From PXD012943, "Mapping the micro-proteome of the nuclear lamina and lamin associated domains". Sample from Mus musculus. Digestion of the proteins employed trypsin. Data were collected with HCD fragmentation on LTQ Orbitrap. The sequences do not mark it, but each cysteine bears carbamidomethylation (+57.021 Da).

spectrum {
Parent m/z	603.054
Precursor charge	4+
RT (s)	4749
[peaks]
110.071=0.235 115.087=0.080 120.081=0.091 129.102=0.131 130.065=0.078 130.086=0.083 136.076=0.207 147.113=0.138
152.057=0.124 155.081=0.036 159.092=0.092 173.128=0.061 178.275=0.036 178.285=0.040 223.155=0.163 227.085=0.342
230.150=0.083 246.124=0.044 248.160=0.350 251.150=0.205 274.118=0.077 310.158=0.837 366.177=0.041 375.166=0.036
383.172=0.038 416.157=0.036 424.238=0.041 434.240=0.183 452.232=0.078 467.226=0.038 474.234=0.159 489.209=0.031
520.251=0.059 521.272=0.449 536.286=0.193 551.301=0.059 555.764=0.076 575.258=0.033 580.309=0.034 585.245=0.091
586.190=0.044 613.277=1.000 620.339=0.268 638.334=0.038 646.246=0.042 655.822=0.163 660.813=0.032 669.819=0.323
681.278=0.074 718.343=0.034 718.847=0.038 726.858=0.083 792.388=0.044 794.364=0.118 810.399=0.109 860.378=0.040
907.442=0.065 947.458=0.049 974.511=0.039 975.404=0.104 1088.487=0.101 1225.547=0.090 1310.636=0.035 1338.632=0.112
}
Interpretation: HLDTLTEHYDIPK(bio)VSWTK [fairly confident]
Monoisotopic mass: 2408.1835 Da | Share of listed intensity explained: 66% | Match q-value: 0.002 | Protein match: Protein FAM32A (Fam32a, Q9CR80) | Precursor neutral mass: 2408.187 Da | Stretches of unproven order: H1-L2, T6-E7
Interpreted peaks: 613.28 (b10++); 521.27 (y4); 248.16 (y2); 669.82 (b11++); 620.34 (y5); 110.07 (immonium H); 136.08 (immonium Y); 251.15 (b2); 536.29 (y7++); 434.24 (y3); 223.16 (a2); 474.23 (b8++); 147.11 (y1); 129.10 (y1-H2O); 1338.63 (b11); 810.40 (b7); 159.09 (immonium W); 1225.55 (b10); 230.15 (y2-H2O); 130.09 (y1-NH3); 452.23 (PK(bio) internal); 274.12 (SW internal); 555.76 (b9++); 551.30 (PK(bio)V internal); 947.46 (b8); 246.12 (SW-CO internal); 792.39 (b7-H2O); 424.24 (PK(bio)-CO internal); 366.18 (b3); 974.51 (y6); 467.23 (b4); 718.85 (b12++ M+1); 638.33 (PK(bio)VS internal); 375.17 (SWT internal); 416.16 (HYD internal); 1310.64 (a11); 718.34 (b12++); 580.31 (b5); 660.81 (b11-H2O++)